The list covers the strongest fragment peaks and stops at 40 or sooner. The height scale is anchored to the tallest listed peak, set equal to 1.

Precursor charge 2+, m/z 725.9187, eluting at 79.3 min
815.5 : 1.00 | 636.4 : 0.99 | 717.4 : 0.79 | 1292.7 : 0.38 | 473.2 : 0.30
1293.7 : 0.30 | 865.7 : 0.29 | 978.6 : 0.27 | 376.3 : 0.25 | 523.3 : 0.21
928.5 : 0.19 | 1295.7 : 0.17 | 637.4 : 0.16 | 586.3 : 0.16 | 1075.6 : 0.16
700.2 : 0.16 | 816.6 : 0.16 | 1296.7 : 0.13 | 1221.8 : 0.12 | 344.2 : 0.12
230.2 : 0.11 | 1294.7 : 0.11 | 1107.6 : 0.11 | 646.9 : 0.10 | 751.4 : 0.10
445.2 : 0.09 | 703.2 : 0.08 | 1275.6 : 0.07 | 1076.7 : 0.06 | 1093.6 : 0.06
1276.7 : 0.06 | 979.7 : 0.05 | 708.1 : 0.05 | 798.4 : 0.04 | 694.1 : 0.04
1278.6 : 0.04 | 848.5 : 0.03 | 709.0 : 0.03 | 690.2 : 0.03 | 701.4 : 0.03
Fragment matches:
ion	m/z
y1	376.3
y2	523.3
y3	636.4
y4	751.4
y5	865.7
y6	978.6
y7	1107.6
b1	344.2
b2	473.2
b3	586.3
b5	815.5
b6	928.5
b7	1075.6
y5-NH3	848.5
b5-NH3	798.4
a2	445.2
parent-H2O^2	717.4
y3 M+1	637.4
b5 M+1	816.6
y6 M+1	979.7
b7 M+1	1076.7
Candidate: (tmt)-NELNDLFK(tmt), very high
Modified residues: a TMT 6/10/11-plex tag on the N-terminus and a TMT 6/10/11-plex tag on K8; Molecular formula: C60[13C]8H109N13[15N]2O19; Precursor mass error: -0.3 ppm; Intensity explained: 73%; From protein: Plastin-2 (LCP1, P13796); Location: 32-39; Specificity: one end was not made by the enzyme

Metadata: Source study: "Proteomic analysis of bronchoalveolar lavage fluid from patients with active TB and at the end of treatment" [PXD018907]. Sample origin: Homo sapiens. BALF supernatant filtered, concentrated, albumin/IgG depleted, acetone precipitated, FASP trypsin digestion, TMT 10-plex labelling, pooled, C18 StageTip high-pH fractionation (10 fractions); nanoLC C18, Orbitrap Fusion Lumos, positive DDA SPS-MS3. Protease used: trypsin. Instrument: Orbitrap Fusion Lumos (fragmentation by CID). Fragment m/z values are accurate only to about 0.5.